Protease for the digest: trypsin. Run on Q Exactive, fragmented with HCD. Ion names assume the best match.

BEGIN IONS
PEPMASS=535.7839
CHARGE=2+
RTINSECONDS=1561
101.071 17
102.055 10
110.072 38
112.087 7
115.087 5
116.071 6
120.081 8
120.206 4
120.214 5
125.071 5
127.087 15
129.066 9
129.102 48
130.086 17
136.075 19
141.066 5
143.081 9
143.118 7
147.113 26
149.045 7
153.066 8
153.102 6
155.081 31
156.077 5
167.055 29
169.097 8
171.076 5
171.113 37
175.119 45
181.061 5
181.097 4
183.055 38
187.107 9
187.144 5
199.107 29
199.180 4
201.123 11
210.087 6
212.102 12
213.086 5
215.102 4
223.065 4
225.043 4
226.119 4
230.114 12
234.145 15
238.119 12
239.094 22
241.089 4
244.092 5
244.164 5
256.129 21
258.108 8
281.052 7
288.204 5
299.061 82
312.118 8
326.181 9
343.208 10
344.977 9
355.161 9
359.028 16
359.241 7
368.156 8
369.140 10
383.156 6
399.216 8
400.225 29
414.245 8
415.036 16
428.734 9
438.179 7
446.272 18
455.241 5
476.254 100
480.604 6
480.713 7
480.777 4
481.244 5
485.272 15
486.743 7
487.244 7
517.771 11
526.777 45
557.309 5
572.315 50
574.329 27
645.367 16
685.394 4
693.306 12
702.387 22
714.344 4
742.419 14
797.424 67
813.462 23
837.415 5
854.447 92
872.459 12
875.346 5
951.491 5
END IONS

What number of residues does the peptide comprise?
11 amino acid residues.

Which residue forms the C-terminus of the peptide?
Arginine, R.

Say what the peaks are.
y1 +R 175.119 | y3 +PA 343.208 | y4 +A 414.245 | y6 +SA 572.315 | y7 +I 685.394 | y8 +G 742.419 | y9 +A 813.462 | b2 +QE 258.108 | y3-17 326.181 | b3-17 312.118 | b4-18 368.156 | b4-17 369.140 | b5-18 481.244 | a1 101.071 | a2 230.114 | precursor-18^2+ 526.777 | E immonium 102.055 | R-17 immonium 112.087

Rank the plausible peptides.
QEAGISAAPAR - confident, 99%

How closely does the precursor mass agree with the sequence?
The calculated m/z equals 535.7831; accordingly, the error equals +1.5 ppm.

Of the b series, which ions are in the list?
b2.

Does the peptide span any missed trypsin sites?
None present.

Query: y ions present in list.
y1, y3, y4, y6, y7, y8 and y9.